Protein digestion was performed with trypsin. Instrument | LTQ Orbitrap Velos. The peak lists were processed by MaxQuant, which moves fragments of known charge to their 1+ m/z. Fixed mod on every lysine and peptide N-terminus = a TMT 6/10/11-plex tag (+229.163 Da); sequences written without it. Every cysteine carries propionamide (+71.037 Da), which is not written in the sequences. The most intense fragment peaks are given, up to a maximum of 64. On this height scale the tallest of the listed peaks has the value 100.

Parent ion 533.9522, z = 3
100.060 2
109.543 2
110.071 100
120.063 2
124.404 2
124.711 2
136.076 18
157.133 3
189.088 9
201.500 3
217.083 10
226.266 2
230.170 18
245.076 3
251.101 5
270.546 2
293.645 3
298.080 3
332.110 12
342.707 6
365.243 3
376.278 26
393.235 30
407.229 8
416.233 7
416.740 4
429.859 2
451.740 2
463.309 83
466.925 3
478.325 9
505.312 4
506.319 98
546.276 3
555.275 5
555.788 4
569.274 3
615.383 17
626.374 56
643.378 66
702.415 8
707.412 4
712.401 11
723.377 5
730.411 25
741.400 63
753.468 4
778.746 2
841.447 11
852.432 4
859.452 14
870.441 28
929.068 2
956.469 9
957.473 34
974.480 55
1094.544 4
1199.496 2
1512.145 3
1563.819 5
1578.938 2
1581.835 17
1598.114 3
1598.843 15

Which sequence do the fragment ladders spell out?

Neutral mass 1598.835 Da (precursor m/z 533.9522, 3+).

y ions read from the C-terminal end; the starting point is water plus a proton (19.018):
y1 376.278: +357.260 = K(+229.16)
y2 463.309: +87.031 = S
y3 626.374: +163.065 = Y
y4 741.400: +115.026 = D
y5 870.441: +129.041 = E
y6 957.473: +87.032 = S
y7 1094.544: +137.071 = H
Remaining mass between the last y ion and MH+: 505.30 = a gap (could be L/I + Y, after taking off the terminal +229.16, in either order)

With a proton (1.007) as the starting point, the b ladder from the N-terminus reads:
b1 393.235: +392.228 = Y with the terminal +229.16
b2 506.319: +113.084 = L/I
b3 643.378: +137.059 = H
b4 730.411: +87.033 = S
b5 859.452: +129.041 = E
b6 974.480: +115.028 = D
The last b ion falls 607.35 short of MH+ minus water, which corresponds to a stretch that the mass alone does not identify

Answer: the peptide is YIHSEDYSK, with calculated mass 1598.835 Da. The mass differences alone cannot distinguish L from I.

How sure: 0.99
Matched peaks: 110.071 = H immonium, 506.319 = b2, 463.309 = y2, 643.378 = b3, 741.400 = y4, 626.374 = y3, 974.480 = b6, 957.473 = y6, 393.235 = b1, 870.441 = y5, 376.278 = y1, 730.411 = b4, 230.170 = tag ion, 136.076 = Y immonium, 615.383 = a3, 859.452 = b5, 332.110 = internal SED, 841.447 = b5-H2O, 712.401 = b4-H2O, 217.083 = internal SE, 478.325 = a2, 189.088 = internal SE-CO, 956.469 = b6-H2O, 702.415 = a4, 251.101 = internal YS, 1094.544 = y7, 852.432 = y5-H2O, 245.076 = internal ED, 569.274 = b7++, 365.243 = a1